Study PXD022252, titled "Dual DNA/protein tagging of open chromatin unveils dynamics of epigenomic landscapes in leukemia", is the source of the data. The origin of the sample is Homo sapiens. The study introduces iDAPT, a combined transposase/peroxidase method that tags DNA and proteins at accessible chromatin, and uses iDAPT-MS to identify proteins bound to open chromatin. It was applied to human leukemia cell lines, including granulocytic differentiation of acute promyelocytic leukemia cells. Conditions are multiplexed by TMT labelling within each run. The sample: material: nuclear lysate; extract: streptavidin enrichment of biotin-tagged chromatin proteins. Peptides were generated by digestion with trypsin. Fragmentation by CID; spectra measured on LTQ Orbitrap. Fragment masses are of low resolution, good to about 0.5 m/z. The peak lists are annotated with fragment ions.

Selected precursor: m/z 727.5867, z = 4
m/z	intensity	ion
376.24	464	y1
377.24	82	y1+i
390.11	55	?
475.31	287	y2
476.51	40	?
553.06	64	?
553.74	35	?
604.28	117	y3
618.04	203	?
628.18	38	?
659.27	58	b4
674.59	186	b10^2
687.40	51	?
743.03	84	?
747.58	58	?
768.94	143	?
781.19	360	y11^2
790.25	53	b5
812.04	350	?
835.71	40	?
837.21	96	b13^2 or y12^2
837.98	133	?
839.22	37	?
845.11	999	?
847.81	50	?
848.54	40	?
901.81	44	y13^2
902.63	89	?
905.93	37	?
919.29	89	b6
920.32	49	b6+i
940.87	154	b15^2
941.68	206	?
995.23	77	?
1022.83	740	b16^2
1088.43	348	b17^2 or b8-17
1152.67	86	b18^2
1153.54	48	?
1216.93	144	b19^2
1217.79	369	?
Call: (+229.16)-EGNEMEGEELDPLDAYMEEVK(+229.16), carrying a sodium ion in place of a proton (+21.982 Da) at an undetermined site
How sure: very likely
Species: Homo sapiens